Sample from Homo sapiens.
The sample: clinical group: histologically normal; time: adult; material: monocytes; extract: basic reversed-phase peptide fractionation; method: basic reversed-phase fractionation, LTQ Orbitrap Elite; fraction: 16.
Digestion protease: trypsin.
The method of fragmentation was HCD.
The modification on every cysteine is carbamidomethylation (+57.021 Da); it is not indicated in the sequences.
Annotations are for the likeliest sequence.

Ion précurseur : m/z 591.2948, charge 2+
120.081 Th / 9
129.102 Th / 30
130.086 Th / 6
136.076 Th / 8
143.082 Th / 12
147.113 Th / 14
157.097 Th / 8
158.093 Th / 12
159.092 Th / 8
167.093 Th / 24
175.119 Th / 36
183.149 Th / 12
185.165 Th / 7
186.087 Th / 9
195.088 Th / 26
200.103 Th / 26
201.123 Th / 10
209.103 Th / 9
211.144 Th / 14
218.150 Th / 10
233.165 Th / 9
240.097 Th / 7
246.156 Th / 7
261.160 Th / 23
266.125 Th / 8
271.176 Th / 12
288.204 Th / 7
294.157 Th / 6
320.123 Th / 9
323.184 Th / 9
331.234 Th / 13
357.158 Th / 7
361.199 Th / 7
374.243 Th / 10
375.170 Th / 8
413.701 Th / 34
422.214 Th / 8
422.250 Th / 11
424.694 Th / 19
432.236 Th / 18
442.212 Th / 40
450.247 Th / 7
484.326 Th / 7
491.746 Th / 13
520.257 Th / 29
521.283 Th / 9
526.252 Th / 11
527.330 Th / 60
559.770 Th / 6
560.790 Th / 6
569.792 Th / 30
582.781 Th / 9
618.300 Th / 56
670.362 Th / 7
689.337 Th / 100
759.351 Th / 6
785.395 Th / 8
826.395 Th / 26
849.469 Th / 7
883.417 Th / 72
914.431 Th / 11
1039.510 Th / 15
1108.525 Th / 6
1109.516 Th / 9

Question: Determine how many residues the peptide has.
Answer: Length: 11 residues.

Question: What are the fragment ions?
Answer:
689.337 y6
883.417 y8
618.300 y5
442.212 y8^2
175.119 y1
413.701 y7^2
129.102 int(GV-28)
520.257 y10^2
195.088 int(GH)
826.395 y7
200.103 b2
167.093 int(GH-28)
432.236 y3
1039.510 y10
491.746 y9^2
143.082 b1
271.176 a3
158.093 y1-17
209.103 int(HA)
582.781 p-17^2
157.097 int(GV)
159.092 Imm-W
266.125 int(GHA)
246.156 y2
294.157 int(VGH)

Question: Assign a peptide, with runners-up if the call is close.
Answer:
1. [Carbamyl]-VGVGHAGEWAR (confidence 99%)

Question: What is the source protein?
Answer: DNA-3-methyladenine glycosylase (MPG, P29372), residues 262 to 272.

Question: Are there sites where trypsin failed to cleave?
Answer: No, none.